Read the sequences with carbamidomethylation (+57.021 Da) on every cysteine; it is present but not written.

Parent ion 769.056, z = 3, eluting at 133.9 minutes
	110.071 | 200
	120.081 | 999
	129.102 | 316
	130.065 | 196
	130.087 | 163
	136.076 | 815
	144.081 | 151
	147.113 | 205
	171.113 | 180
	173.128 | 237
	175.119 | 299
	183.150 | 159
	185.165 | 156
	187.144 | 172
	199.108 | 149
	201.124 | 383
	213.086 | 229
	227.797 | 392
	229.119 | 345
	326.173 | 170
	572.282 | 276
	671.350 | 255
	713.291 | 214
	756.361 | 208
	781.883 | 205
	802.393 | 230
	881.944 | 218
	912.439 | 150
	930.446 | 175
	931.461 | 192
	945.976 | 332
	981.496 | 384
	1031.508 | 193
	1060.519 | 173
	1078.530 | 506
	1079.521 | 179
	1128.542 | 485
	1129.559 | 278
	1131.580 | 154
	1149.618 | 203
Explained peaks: y1 175.119; y4 572.282; y5 671.350; y6 802.393; y7 930.446; y8 1031.508; y9 1128.542; y13^2 781.883; y15^2 881.944; y16^2 945.976; y17^2 981.496; b10 1078.530; y7-H2O 912.439; b2-H2O 213.086; b3-H2O 326.173; b10-H2O 1060.519; PT-CO internal 171.113; TV-CO internal 173.128; PT internal 199.108; TV internal 201.124; imm(F) 120.081; imm(Y) 136.076
Candidates:
1) ETLAQTVLAEVPTQMVSYFR plus a sodium ion in place of a proton (+21.982 Da), site not determined (confidence 0.90)
Source protein: Copine-1 (Cpne1, Q8C166) | Organism: Mus musculus

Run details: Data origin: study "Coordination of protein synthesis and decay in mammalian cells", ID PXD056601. Organism(s): Mus musculus. Digested with trypsin. Fragmentation: HCD; instrument: Orbitrap Exploris 480.